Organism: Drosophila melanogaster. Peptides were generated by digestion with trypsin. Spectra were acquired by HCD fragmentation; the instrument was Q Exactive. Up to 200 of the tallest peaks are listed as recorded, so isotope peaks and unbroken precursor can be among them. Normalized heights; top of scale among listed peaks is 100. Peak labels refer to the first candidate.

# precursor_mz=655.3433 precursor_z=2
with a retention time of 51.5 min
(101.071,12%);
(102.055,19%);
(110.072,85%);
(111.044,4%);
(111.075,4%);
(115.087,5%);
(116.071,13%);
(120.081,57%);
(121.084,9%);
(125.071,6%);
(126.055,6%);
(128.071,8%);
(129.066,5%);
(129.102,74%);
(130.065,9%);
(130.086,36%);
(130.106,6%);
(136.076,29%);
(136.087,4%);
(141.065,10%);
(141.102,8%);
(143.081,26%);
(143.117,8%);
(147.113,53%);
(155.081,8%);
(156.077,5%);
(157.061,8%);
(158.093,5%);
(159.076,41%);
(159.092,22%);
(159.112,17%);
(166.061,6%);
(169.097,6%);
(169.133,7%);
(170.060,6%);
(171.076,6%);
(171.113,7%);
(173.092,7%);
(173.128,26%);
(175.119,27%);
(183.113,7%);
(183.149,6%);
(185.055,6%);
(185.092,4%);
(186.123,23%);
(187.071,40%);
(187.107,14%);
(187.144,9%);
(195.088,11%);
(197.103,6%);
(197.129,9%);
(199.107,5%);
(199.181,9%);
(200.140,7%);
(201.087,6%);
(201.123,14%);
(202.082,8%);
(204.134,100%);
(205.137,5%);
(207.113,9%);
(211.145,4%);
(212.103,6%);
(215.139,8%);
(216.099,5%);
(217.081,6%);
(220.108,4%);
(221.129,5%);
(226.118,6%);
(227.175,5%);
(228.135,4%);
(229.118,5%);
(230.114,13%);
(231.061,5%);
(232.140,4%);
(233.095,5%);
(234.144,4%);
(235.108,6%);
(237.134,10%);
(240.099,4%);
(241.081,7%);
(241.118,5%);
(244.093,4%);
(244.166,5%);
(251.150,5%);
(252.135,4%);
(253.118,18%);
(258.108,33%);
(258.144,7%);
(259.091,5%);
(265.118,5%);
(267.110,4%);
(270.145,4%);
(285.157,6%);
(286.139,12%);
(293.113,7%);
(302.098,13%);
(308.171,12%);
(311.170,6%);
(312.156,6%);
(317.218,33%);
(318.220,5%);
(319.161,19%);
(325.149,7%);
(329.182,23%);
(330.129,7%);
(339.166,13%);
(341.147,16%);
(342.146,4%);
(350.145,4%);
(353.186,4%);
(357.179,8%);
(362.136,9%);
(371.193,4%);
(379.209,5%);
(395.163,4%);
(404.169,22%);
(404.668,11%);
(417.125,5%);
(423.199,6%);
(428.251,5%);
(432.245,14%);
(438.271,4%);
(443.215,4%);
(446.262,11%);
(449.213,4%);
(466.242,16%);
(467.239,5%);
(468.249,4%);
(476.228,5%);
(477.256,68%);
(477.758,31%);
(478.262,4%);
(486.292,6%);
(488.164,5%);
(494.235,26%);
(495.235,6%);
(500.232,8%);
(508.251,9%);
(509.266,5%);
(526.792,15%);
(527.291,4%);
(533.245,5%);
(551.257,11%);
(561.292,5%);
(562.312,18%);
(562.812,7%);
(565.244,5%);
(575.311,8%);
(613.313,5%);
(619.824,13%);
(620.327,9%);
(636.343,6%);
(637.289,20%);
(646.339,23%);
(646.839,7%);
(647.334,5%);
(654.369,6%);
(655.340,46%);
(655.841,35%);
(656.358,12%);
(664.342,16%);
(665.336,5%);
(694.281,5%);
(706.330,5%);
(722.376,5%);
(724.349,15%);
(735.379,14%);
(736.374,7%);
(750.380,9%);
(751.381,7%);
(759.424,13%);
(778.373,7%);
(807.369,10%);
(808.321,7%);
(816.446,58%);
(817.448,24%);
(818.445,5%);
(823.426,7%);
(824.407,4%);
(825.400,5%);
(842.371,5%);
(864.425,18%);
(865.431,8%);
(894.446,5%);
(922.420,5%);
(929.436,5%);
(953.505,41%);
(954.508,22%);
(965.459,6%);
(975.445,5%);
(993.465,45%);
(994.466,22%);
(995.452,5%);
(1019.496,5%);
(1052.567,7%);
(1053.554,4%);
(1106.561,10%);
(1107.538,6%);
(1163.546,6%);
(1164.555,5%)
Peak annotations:
immonium E	102.055
immonium H	110.072
immonium H iso1	111.075
y1-H2O	129.102
y1-NH3	130.086
y1-H2O iso1	130.106
internal AV-CO	143.117
y1	147.113
a2	159.076
internal AV	171.113
internal AE-CO	173.092
y2-H2O	186.123
b2	187.071
y2-NH3	187.107
internal HG	195.088
internal AE	201.087
y2	204.134
y2 iso1	205.137
a3	230.114
internal VH	237.134
b3-H2O	240.099
b3-NH3	241.081
b3	258.108
internal EE	259.091
internal N(deam)AV	286.139
internal AVH	308.171
y3	317.218
y3 iso1	318.220
a4	329.182
internal AEE	330.129
b4-H2O	339.166
b4	357.179
internal GLAE	371.193
internal HGLA	379.209
internal N(deam)AVH	423.199
y4-H2O	428.251
internal LAEE	443.215
y4	446.262
a5	466.242
y9-H2O++	468.249
b5-H2O	476.228
y9++	477.256
y9++ iso1	477.758
y9++ iso2	478.262
b5	494.235
b5 iso1	495.235
y10++	526.792
y10++ iso1	527.291
b6-H2O	533.245
b6	551.257
y11++	562.312
y11++ iso1	562.812
y12++	619.824
y12++ iso1	620.327
a7	636.343
y6	646.339
p++	655.340
p++ iso1	655.841
b7	664.342
b8	735.379
y7	759.424
y8	816.446
y8 iso1	817.448
y8 iso2	818.445
b9	864.425
b9 iso1	865.431
y9	953.505
y9 iso1	954.508
b10-H2O	975.445
b10	993.465
b10 iso1	994.466
y10	1052.567
Peptide: AN(deam)AVHGLAEEIGK (0.99)
Modifications: deamidation on N2
Molecular formula: C56H92N16O20
Precursor error: +3.6 ppm
Explained intensity: 57%
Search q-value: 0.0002
From protein: Putative RNA-binding protein Alsin2 (Alsin2, Q9VVI1)
Position in protein: 128-140
Order not shown by the fragments: none